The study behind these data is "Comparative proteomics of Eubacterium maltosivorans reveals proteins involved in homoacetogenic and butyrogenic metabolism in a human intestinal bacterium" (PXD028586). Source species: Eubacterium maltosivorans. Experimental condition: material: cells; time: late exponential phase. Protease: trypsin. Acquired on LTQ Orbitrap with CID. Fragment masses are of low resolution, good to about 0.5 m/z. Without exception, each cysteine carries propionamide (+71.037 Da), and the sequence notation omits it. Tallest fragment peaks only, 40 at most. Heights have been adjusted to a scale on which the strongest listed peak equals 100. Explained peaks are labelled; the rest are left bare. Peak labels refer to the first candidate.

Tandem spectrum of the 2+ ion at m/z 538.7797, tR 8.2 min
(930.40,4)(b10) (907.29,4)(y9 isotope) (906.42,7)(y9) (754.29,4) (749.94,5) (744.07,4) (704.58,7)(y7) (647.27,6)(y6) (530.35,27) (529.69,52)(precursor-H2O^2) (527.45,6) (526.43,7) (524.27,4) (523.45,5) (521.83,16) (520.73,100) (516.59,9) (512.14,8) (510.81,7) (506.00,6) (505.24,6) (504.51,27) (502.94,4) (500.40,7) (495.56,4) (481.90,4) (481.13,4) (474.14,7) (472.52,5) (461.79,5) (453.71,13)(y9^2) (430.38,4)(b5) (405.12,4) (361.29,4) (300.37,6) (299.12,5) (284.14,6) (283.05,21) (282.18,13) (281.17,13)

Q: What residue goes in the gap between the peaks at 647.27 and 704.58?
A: The spacing of 57.31 matches glycine (G), whose residue mass is 57.02.

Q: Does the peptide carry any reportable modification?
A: Modifications to report: none.

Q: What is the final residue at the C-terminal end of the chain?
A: K (lysine).

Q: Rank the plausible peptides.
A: AVTTGVNASEK, high, 98%